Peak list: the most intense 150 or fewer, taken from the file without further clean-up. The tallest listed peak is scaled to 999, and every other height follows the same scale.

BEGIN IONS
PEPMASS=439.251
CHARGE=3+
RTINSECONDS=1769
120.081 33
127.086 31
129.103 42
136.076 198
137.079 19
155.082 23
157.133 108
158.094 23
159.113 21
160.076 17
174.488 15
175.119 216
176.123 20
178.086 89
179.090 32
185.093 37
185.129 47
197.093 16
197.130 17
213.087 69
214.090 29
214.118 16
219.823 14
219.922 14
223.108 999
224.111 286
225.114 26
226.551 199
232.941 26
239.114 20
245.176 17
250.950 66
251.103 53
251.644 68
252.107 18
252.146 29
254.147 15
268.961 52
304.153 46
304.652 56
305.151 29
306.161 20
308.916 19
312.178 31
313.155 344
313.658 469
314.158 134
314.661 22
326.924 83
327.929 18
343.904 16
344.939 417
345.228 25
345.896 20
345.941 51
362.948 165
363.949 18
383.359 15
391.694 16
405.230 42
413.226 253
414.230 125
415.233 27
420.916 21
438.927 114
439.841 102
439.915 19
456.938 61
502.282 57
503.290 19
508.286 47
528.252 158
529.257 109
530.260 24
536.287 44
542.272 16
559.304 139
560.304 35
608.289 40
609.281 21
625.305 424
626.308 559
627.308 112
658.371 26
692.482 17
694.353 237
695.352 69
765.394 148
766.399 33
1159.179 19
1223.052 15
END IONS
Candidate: IKEVTSVGPVMR (good, 90%)
Formula: C57H102N16O17S
Calculated monoisotopic mass: 1314.7330 Da
Intensity explained: 9%
Bond coverage: 6 of 11
From protein: dihydroxy-acid dehydratase (FOMPIDRAFT_1139423, S8EJI8)
Position in protein: 233-244
Observed mass: 1314.731 Da
Peaks accounted for:
175.119	y1
559.304	y5
251.644	y4++
502.282	y4
405.230	y3
560.304	y5 M+1
252.146	y4++ M+1
658.371	b6
158.094	y1-NH3
176.123	y1 M+1
306.161	y2
503.290	y4 M+1
542.272	y5-NH3
Probable co-eluting peptide: LAGEYGLR (2+, m/z 439.74): b2 185.129, y3 345.228, y4 508.286, y6 694.353, y7 765.394

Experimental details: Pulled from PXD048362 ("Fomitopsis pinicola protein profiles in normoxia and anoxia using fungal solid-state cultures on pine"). Sample organism: Fomitopsis pinicola. Digested with trypsin. The mass spectrometer used for acquisition was Orbitrap Exploris 480.